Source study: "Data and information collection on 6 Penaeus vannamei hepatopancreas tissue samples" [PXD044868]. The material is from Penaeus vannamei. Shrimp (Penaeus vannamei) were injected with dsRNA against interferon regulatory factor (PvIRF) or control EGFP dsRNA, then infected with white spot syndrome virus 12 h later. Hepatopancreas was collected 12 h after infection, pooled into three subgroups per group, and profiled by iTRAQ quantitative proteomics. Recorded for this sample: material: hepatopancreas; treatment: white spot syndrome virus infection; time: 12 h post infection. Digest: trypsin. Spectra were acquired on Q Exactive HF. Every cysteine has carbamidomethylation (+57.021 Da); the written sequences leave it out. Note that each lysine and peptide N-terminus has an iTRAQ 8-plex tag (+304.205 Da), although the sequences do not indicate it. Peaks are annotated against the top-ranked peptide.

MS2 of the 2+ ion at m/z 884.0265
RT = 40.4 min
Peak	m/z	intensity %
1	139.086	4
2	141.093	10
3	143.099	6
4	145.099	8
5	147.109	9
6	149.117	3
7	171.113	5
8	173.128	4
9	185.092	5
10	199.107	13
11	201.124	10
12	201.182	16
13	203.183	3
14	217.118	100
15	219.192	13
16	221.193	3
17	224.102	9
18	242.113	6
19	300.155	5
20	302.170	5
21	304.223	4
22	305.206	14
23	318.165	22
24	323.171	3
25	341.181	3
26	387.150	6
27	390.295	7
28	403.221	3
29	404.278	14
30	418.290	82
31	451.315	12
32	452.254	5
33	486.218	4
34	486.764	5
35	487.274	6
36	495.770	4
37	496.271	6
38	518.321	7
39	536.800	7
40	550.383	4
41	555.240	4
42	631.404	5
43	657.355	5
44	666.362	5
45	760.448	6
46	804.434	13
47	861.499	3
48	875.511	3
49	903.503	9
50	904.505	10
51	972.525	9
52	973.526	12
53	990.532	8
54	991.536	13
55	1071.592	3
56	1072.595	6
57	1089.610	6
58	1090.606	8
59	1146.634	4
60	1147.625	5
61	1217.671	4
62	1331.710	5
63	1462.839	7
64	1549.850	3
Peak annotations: 451.315 (y1); 550.383 (y2); 404.278 (b1); 518.321 (b2); 631.404 (b3); 760.448 (b4); 861.499 (b5); 1217.671 (b8); 1071.592 (b7-NH3); 875.511 (precursor-NH3++)
Candidates:
  VNLETLNEVK (prob. 90%)
Modified residues: only the fixed ones
Chemical formula: C64[13C]14H135N19[15N]2O24
Mass error: -0.8 ppm
Intensity explained: 10%
Backbone bonds with an ion: 7 of 9
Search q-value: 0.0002
Observed mass: 1766.038 Da
Stretches of unproven order: L6-E8